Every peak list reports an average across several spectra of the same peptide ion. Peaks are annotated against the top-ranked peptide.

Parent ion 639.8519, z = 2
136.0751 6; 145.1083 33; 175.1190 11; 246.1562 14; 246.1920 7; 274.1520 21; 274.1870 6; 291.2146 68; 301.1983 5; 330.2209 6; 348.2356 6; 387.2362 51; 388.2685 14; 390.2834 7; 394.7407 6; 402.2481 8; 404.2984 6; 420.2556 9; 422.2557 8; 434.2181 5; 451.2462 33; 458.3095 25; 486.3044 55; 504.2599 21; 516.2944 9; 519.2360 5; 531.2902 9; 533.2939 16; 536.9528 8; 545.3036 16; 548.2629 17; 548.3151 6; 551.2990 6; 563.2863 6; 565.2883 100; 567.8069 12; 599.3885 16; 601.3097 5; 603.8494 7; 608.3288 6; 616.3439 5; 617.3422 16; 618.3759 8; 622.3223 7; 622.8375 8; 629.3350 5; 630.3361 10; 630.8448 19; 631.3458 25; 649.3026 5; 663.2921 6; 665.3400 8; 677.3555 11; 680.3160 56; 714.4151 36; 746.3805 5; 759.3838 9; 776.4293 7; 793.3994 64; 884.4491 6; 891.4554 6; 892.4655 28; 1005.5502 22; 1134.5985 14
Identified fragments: 291.2146 [y1+ +K(itraq4)] | 451.2462 [y2+ +C(cam)] | 565.2883 [y3+ +N] | 680.3160 [y4+ +D] | 793.3994 [y5+ +L] | 892.4655 [y6+ +V] | 1005.5502 [y7+ +L] | 274.1520 [b1+ +(itraq4)-E] | 387.2362 [b2+ +L] | 486.3044 [b3+ +V] | 599.3885 [b4+ +L] | 714.4151 [b5+ +D] | 274.1870 [y1-NH3+] | 434.2181 [y2-NH3+] | 548.2629 [y3-NH3+] | 663.2921 [y4-NH3+] | 246.1562 [a1+] | 458.3095 [a3+] | 630.8448 [parent-H2O++] | 145.1083 [whole tag] | 631.3458 [parent-H2O++ 13C]
Leading candidate: (itraq4)-ELVLDNC(cam)K(itraq4) 0.99
Elemental formula: C49[13C]6H95N13[15N]2O17S

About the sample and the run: This sample is of Plasmodium falciparum origin. Precursors were fragmented using HCD.